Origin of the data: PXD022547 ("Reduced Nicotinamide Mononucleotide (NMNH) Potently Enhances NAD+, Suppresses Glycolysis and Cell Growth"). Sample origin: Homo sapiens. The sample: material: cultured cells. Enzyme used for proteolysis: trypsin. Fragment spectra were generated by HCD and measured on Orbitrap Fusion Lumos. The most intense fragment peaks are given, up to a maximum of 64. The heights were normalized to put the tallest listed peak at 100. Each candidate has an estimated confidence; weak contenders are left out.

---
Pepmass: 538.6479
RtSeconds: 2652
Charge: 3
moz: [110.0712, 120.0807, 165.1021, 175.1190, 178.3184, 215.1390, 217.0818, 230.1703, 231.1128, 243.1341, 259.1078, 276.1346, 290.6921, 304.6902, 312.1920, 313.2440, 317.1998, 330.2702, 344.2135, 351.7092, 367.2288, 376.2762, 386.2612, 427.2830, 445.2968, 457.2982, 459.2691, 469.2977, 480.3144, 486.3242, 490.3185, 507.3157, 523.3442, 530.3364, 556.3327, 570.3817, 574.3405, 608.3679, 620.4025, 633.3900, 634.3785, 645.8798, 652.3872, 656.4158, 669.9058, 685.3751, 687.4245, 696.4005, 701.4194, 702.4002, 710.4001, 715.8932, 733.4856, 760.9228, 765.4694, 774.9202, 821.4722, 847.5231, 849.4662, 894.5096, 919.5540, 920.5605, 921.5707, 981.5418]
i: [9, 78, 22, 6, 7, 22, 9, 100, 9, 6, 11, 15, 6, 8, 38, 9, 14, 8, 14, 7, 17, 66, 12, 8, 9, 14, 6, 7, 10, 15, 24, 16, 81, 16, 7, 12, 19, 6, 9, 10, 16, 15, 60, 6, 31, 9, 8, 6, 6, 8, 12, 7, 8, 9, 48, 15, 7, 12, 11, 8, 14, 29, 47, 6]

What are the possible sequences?
FQK(+229.16)SELEFK(+229.16)
Probability: 99%

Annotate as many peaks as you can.
376.28	y1
523.34	y2
652.39	y3
765.47	y4
894.51	y5
981.54	y6
669.91	y7^2
276.13	b2
633.39	b3
317.20	b3^2
849.47	b5
634.38	y3-18
259.11	b2-17
351.71	b4-18^2
821.47	a5
215.14	EL-28 internal
217.08	SE internal
243.13	EL internal
445.30	K(+229.16)S internal
486.32	QK(+229.16) internal
556.33	K(+229.16)SE-18 internal
574.34	K(+229.16)SE internal
687.42	K(+229.16)SEL internal
702.40	QK(+229.16)SE internal
120.08	immonium F
230.17	cleaved tag

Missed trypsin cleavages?
Yes, 1; the enzyme did not cut after K3.